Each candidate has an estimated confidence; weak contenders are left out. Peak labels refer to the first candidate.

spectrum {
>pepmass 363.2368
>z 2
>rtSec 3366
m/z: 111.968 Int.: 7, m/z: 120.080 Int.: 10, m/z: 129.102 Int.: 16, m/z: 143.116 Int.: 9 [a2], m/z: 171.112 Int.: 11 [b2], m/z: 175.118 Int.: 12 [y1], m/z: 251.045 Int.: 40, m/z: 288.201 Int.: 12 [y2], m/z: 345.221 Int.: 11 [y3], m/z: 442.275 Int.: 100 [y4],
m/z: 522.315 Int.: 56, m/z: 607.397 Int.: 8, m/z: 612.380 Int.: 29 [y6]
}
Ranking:
* LGLPGLR (confidence 0.99)
Calculated mass: 724.4596 Da | Mass error: -0.7 ppm | Bond coverage: 6 of 6 | Source protein: Valine-pyruvate aminotransferase (VC_0019, Q9KVW9) | Protein positions: 250-256 | Organism: Vibrio cholerae | Measured neutral mass: 724.459 Da

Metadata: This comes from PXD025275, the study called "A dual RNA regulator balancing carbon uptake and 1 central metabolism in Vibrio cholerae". The material is from Vibrio cholerae O1 biovar El Tor str. N16961. Co-immunoprecipitation proteomics to identify proteins binding the small protein VcdP in Vibrio cholerae. Wild-type cells carrying an empty vector control or a SPA-tagged VcdP over-expression plasmid were pulled down with anti-FLAG antibody, in three replicates each. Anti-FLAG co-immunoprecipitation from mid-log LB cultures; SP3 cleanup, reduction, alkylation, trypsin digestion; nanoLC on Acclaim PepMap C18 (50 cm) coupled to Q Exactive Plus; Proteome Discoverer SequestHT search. Conditions of this sample: material: cell lysate immunoprecipitate; genotype: wild type with SPA-tagged vcdP over-expression plasmid; treatment: anti-FLAG pull-down; medium: LB; time: mid-log phase. The sample was digested using trypsin. Instrument: Q Exactive Plus (fragmentation by HCD).